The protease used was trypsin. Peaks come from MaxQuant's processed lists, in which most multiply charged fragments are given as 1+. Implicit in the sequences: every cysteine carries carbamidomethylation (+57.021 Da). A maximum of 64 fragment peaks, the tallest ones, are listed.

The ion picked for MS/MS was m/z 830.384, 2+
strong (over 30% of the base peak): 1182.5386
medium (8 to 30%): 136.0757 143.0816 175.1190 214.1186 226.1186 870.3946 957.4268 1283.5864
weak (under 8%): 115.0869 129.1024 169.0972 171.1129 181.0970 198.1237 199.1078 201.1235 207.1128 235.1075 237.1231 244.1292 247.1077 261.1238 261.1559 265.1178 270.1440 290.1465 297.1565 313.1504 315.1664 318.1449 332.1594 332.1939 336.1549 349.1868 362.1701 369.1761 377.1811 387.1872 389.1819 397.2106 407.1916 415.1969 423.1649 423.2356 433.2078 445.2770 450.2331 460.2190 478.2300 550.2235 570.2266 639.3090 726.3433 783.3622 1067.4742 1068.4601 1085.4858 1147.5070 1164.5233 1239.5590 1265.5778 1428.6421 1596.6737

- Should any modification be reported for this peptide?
  The answer is no.

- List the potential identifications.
  * AAAYTPQSSGSSETFR (firm, 99%)

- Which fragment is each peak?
  y11+ (1182.5386) | y9+ (957.4268) | b3+ (214.1186) | Imm-Y (136.0757) | y12+ (1283.5864) | int PQ (226.1186) | b2+ (143.0816) | y8+ (870.3946) | y1+ (175.1190) | y11-H2O+ (1164.5233) | y10+ (1085.4858) | y7+ (783.3622) | int YT (265.1178) | int AYT (336.1549) | a4+ (349.1868) | a2+ (115.0869) | int AY-CO (207.1128) | int AYT-H2O (318.1449) | y3+ (423.2356) | y10-NH3+ (1068.4601) | int AY (235.1075) | b5+ (478.2300) | b5-H2O+ (460.2190) | int TP (199.1078) | int AYTP (433.2078) | int AAYT (407.1916) | y5+ (639.3090) | int YTP (362.1701) | b4+ (377.1811) | y10-H2O+ (1067.4742) | int PQ-CO (198.1237) | int PQS (313.1504) | int YT-H2O (247.1077) | y13-H2O+ (1428.6421) | a5+ (450.2331) | y6+ (726.3433) | int YT-CO (237.1231) | int TP-H2O (181.0970) | y12-H2O+ (1265.5778) | int TP-CO (171.1129)

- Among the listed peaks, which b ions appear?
  b2, b3, b4 and b5.

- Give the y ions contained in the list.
  y1, y3, y5, y6, y7, y8, y9, y10, y11 and y12.

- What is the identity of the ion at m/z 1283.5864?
  The peak at m/z 1283.5864 belongs to y12+, i.e. the last 12 residues (TPQSSGSSETFR), charge 1+.

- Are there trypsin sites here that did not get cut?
  Missed cleavages: none.